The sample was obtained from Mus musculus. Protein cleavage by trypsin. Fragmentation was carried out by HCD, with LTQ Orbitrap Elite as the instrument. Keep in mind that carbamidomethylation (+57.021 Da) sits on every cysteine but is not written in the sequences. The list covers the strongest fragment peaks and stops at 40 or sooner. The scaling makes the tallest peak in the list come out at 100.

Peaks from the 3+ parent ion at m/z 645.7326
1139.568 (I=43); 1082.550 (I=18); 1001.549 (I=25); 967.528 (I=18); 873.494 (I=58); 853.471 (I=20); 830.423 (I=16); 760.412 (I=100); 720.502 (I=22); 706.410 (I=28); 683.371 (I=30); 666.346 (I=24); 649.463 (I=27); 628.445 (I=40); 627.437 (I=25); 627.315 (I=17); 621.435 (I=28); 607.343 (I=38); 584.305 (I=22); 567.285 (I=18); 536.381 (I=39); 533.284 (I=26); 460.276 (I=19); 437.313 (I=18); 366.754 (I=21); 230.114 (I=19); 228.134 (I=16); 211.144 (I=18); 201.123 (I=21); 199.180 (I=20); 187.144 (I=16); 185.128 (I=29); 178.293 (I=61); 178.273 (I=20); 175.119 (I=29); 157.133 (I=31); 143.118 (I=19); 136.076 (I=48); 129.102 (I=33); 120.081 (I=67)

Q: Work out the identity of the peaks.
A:
760.412 y6+
873.494 y7+
536.381 int. PLLLV
157.133 a2+
185.128 b2+
175.119 y1+
621.435 b6+
649.463 int. PLLLVL
533.284 y4+
1001.549 y8+
720.502 b7+
437.313 int. PLLL

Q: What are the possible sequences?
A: LAPLLLVLTQLINMNLR
Confidence: 99%

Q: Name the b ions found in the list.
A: b2, b6 and b7.